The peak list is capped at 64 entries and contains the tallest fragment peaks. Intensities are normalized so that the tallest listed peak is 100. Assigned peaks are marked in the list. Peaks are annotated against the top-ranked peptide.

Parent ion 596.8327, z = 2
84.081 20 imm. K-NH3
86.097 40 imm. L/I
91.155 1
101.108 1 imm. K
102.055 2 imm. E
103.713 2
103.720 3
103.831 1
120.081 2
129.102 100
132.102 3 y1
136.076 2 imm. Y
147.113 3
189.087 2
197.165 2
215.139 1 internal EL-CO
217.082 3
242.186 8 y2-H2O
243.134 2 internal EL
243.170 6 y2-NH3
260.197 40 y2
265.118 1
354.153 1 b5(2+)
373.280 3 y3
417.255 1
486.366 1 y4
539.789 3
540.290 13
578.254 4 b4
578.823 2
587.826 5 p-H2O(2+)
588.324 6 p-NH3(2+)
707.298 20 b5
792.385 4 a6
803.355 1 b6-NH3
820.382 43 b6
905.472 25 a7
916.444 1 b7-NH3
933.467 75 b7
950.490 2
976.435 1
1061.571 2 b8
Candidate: REYEELIKL - 0.99
Mods: none
Molecular formula: C54H89N13O17
Calculated monoisotopic mass: 1191.6499 Da
Mass error: +0.8 ppm
Matched intensity: 69%
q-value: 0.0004
Protein match: Nexilin (NEXN, Q0ZGT2)
Position in protein: 429-437
Taxon: Homo sapiens

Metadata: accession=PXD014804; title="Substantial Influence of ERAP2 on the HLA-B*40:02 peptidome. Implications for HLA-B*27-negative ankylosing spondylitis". Origin (species): Homo sapiens. Sample details: strain: HMy2.C1R transfected with HLA-B*40:02; material: B lymphoblastoid cells; extract: HLA class I-bound peptides (W6/32 immunoaffinity, acid elution). Proteolytic digestion was not part of the sample preparation. Fragmentation: HCD; instrument: Q Exactive.